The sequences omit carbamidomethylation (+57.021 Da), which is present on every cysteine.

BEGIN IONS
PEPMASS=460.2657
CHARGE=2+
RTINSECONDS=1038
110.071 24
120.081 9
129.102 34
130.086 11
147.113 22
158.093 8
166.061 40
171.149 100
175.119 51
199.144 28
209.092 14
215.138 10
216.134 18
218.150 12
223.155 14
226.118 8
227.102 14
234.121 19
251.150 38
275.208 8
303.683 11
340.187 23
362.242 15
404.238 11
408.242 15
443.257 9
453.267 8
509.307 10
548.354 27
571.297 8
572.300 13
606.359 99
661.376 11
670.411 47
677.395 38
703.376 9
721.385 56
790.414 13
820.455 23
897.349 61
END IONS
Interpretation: VVDPFSKK - 99%
PTMs: none | Chemical formula: C43H70N10O12 | Calculated monoisotopic mass: 918.5175 Da | Precursor mass error: -0.7 ppm | Explained intensity: 46% | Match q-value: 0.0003 | Residues whose order the peaks leave open: none
Assignments: a2 171.149; y5 606.359; y6 721.385; y1-H2O 129.102; b2 199.144; y7 820.455; y1 147.113; internal SK 216.134; y3 362.242; y1-NH3 130.086; y5++ 303.683; y4 509.307; Imm-F 120.081; y6-H2O 703.376; y2 275.208

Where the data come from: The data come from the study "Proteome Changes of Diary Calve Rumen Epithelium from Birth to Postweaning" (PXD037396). This sample is of Bos taurus origin. Sample details: strain: Holstein; material: rumen epithelium. Protein digestion was performed with trypsin. Acquired on Q Exactive HF with HCD.